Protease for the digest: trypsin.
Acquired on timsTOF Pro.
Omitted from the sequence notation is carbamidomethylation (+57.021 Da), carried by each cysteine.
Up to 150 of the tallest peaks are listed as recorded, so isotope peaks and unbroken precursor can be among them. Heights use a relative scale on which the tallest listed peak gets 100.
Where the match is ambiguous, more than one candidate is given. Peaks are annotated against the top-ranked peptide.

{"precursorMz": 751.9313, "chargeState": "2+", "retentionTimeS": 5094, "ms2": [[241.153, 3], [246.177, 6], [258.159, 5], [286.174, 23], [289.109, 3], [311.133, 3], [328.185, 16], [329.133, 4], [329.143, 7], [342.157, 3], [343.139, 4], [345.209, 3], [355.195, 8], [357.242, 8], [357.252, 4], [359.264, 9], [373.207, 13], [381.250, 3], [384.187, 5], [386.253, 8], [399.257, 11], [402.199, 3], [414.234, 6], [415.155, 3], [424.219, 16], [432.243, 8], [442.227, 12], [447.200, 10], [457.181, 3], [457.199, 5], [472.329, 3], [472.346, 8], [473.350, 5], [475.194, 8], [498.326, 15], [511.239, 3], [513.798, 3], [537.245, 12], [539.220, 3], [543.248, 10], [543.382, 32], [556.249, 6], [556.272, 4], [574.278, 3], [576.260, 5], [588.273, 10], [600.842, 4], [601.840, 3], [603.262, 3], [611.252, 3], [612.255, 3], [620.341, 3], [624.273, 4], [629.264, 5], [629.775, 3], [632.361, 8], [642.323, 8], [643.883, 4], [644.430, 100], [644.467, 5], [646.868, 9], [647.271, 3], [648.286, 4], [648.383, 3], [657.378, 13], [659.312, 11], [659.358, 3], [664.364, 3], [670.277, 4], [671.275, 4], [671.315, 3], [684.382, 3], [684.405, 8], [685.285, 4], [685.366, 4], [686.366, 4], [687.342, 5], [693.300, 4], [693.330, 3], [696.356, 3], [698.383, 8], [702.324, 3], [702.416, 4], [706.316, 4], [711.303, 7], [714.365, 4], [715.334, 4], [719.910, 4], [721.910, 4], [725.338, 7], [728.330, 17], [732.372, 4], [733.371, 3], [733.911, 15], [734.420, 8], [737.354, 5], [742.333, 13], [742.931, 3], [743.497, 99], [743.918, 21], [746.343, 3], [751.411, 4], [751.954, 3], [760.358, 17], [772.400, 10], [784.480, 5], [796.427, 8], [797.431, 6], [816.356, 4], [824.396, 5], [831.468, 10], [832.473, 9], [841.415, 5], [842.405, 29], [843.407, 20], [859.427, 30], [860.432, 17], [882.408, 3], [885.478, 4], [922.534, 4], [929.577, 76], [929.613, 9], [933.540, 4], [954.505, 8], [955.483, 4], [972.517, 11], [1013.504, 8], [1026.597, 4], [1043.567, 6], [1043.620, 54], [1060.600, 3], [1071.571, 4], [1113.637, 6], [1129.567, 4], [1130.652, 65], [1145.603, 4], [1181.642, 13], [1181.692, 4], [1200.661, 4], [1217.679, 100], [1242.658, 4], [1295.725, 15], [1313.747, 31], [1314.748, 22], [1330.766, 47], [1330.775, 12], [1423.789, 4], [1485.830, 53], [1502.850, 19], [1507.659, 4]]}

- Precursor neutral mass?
  It is 1501.848 Da, since (m/z − 1.00728) × 2 gives that value.

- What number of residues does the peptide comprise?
  Length: 14 residues.

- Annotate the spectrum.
  y2 at 246.177, b3 at 286.174, a4 at 345.209, b4-H2O at 355.195, y3 at 359.264, b4 at 373.207, int(TALI) at 399.257, int(LSSN) at 402.199, b5-H2O at 442.227, y4 at 472.346, y4 M+1 at 473.350, int(SSNW) at 475.194, y9-NH3^2 at 513.798, y5 at 543.382, b6-H2O at 556.272, b6 at 574.278, y6 at 644.430, y12-NH3^2 at 657.378, precursor-H2O^2 at 742.931, y7 at 743.497, b7 at 760.358, b8-H2O at 841.415, b8-NH3 at 842.405, b8-NH3 M+1 at 843.407, b8 at 859.427, b8 M+1 at 860.432, y8 at 929.577, b10-H2O at 1013.504, y9-NH3 at 1026.597, y9 at 1043.620, y10 at 1130.652, y11-NH3 at 1200.661, y11 at 1217.679, y12-NH3 at 1313.747, y12-NH3 M+1 at 1314.748, y12 at 1330.775, precursor at 1502.850

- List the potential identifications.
  TALSSNWVTALIVK (confidence 99%)

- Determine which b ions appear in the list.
  b3, b4, b6, b7 and b8.